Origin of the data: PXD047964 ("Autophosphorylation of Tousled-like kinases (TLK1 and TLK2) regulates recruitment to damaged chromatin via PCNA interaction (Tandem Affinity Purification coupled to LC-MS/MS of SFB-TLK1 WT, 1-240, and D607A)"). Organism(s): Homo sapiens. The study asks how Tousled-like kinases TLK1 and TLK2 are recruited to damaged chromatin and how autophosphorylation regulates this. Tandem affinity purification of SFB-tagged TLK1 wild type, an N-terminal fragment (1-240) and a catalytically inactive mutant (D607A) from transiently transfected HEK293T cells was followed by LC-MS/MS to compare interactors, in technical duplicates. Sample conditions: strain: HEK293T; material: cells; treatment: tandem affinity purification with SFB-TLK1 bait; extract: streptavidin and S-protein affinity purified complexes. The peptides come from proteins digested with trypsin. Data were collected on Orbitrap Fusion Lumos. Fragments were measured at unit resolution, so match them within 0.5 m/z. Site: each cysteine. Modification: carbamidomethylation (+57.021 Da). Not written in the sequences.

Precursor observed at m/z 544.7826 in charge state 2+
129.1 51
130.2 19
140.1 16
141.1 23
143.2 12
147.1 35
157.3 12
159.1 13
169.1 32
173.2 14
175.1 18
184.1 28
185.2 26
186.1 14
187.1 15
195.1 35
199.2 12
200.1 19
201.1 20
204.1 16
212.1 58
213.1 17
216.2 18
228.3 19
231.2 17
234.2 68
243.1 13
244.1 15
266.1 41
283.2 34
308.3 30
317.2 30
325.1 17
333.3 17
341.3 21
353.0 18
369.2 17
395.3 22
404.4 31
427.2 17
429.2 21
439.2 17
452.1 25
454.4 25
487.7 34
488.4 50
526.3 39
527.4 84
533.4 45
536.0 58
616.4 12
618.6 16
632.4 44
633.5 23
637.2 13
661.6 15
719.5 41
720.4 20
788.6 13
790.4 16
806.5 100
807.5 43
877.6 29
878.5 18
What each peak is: 147.1 (y1 +K); 234.2 (y2 +S); 333.3 (y3 +V); 404.4 (y4 +A); 533.4 (y5 +E); 632.4 (y6 +V); 719.5 (y7 +S); 806.5 (y8 +S); 877.6 (y9 +A); 487.7 (y10(2+) +P); 212.1 (b2 +NP); 283.2 (b3 +A); 129.1 (y1-18); 216.2 (y2-18); 195.1 (b2-17); 266.1 (b3-17); 184.1 (a2); 439.2 (b5-18 or y9(2+)); 536.0 (p-18(2+)); 633.5 (y6+i); 720.4 (y7+i); 807.5 (y8+i); 878.5 (y9+i)
Sequence: NPASSVEAVSK - 99%
Modified residues: none; Calculated monoisotopic mass: 1087.5510 Da; Error: -0.3 ppm; Bonds covered: 10 of 10; Protein: Ubinuclein-1 (UBN1, Q9NPG3); Measured neutral mass: 1087.551 Da